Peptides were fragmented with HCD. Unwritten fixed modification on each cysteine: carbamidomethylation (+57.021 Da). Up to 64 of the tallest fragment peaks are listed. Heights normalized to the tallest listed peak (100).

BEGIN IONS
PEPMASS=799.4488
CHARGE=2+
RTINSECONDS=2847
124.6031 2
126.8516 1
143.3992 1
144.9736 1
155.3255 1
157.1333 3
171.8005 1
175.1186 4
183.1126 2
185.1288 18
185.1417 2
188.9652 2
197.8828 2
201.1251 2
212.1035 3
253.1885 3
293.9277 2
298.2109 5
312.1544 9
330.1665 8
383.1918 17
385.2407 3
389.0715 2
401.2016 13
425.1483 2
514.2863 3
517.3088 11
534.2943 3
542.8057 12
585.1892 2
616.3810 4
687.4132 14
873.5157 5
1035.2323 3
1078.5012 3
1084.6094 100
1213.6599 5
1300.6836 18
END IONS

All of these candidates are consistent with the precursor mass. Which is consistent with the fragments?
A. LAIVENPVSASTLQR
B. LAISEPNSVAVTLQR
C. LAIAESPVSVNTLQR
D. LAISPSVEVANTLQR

Selected: B, LAISEPNSVAVTLQR. b and y ion matches: 5 for A, 13 for B, 5 for C and 7 for D.

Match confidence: 99%
Peak identities: a2 at 157.1333, y1 at 175.1186, int. IS-H2O at 183.1126, b2 at 185.1288, int. IS at 201.1251, int. PN at 212.1035, b3 at 298.2109, int. ISE-H2O at 312.1544, int. ISE at 330.1665, b4 at 385.2407, int. AISE at 401.2016, b5 at 514.2863, y4 at 517.3088, y10-NH3²⁺ at 534.2943, y10²⁺ at 542.8057, y5 at 616.3810, y6 at 687.4132, y8 at 873.5157, y10 at 1084.6094, y11 at 1213.6599, y12 at 1300.6836